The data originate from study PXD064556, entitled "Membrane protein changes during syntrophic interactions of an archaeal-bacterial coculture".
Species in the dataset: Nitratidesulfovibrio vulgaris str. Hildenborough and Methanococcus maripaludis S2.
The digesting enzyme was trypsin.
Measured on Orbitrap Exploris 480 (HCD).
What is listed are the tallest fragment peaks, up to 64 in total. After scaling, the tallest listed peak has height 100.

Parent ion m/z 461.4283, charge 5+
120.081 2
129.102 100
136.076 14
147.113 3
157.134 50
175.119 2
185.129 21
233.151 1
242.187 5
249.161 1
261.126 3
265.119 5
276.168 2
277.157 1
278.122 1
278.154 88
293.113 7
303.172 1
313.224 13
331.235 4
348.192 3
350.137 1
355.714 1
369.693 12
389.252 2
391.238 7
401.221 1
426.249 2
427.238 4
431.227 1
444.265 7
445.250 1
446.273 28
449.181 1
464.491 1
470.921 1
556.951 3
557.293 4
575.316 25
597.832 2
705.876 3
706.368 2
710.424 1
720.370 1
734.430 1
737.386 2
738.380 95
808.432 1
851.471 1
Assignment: NGYNPAEFSEYDKSRLEKR
Reliability: 60%
Could also be: another sequence or form (confidence 40%)
Fragment assignments: Imm-Y = 136.076; y11^2+ = 705.876; y9^2+ = 597.832; y1 = 175.119; Imm-F = 120.081; b4 = 449.181; y11^3+ = 470.921